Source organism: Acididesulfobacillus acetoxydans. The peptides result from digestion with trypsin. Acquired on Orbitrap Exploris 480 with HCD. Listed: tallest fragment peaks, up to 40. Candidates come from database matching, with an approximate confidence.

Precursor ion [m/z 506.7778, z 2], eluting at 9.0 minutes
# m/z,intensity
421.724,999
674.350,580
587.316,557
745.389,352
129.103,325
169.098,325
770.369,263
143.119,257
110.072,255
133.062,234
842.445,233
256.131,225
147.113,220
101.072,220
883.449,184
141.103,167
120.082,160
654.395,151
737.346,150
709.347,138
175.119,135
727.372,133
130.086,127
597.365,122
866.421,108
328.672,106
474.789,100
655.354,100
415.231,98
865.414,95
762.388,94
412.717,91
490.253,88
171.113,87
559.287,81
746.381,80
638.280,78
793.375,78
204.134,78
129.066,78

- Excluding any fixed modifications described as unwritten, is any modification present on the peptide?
  None to report.

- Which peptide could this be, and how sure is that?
  GLPASPGAASGK (confidence 99%)

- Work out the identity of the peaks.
  y1+ = 147.11, y2+ = 204.13, y7+ = 587.32, y8+ = 674.35, y9+ = 745.39, y10+ = 842.45, y10++ = 421.72, b2+ = 171.11, y1-H2O+ = 129.10, y1-NH3+ = 130.09, y5-H2O+ = 415.23, y8-H2O++ = 328.67, y9-H2O+ = 727.37, y10-H2O++ = 412.72, a2+ = 143.12, int. GA-CO = 101.07, int. GA = 129.07, int. PA-CO = 141.10, int. PA = 169.10, int. PAS = 256.13

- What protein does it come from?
  Pyruvate, phosphate dikinase (DEACI_1288, A0A8S0X7P4), residues 391 to 402.

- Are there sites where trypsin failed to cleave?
  No missed sites.

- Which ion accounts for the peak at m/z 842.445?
  The ion y10+ gives the peak at m/z 842.445; it corresponds to the last 10 residues (PASPGAASGK), charge 1+.

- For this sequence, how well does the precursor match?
  Theory gives m/z 506.7747; the error is then +6.1 ppm.